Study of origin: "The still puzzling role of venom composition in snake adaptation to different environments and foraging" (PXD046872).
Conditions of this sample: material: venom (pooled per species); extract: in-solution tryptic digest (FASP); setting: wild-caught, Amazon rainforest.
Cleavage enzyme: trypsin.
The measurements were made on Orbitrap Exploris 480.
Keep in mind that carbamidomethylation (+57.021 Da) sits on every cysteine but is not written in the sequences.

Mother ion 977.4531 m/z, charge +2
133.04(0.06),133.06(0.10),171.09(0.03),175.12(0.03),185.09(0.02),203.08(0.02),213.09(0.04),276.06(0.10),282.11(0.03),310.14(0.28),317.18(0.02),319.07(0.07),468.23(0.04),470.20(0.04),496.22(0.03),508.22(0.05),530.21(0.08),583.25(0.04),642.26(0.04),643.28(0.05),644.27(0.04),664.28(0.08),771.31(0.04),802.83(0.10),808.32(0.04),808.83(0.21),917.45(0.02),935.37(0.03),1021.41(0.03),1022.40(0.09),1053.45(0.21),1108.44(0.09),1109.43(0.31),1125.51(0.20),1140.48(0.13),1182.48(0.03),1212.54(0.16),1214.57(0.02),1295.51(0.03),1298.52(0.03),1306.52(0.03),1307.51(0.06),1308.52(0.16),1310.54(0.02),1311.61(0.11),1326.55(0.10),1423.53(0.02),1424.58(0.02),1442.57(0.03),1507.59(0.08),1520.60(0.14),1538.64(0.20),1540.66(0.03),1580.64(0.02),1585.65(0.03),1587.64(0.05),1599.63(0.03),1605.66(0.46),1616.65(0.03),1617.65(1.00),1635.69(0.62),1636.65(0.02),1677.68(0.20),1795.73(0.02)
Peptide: PSETDIVSPPVCGNYYR
Assignment confidence: favoured
Annotation: 1125.51 -> y9, 1212.54 -> y10, 1311.61 -> y11, 530.21 -> b5, 133.04 -> imm(C(cam)), 175.12 -> y1, 185.09 -> b2